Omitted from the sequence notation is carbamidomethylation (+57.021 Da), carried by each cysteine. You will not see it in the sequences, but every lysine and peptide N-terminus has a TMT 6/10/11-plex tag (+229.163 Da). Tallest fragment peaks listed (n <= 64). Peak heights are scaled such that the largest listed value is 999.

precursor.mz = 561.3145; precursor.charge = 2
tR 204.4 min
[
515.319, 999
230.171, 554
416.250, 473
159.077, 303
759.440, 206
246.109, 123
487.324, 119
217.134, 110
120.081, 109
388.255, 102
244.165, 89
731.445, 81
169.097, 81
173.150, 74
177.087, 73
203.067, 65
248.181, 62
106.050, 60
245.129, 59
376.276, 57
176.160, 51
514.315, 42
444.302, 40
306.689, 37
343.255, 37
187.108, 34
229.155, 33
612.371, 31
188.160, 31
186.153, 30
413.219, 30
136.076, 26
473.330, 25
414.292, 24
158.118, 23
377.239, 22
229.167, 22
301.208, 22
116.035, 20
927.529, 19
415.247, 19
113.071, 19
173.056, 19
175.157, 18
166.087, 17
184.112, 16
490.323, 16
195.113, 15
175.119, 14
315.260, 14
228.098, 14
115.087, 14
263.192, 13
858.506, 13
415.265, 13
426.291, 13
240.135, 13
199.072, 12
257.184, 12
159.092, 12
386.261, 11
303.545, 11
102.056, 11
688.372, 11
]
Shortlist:
1. WVPFVSAS [0.99]
Molecular formula: C52[13C]4H81N10[15N]O13 | Calculated monoisotopic mass: 1120.6120 Da | Share of listed intensity explained: 75% | Bond coverage: 7 of 7 | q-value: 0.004
Annotated peaks:
y1: 106.050
imm F: 120.081
y2-H2O: 159.077
imm W: 159.092
internal-VS-H2O: 169.097
y2: 177.087
internal-VS: 187.108
internal-PF-CO: 217.134
cleaved tag: 230.171
internal-PF: 245.129
y3-H2O: 246.109
a1: 388.255
b1: 416.250
a2: 487.324
b2: 515.319
b3: 612.371
y7-H2O: 688.372
a4: 731.445
b4: 759.440
b5: 858.506
b6-H2O: 927.529

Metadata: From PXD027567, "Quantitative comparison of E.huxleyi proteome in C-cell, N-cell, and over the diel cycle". Origin (species): Emiliania huxleyi. The proteins were cleaved with trypsin. Acquisition: HCD on Q Exactive HF.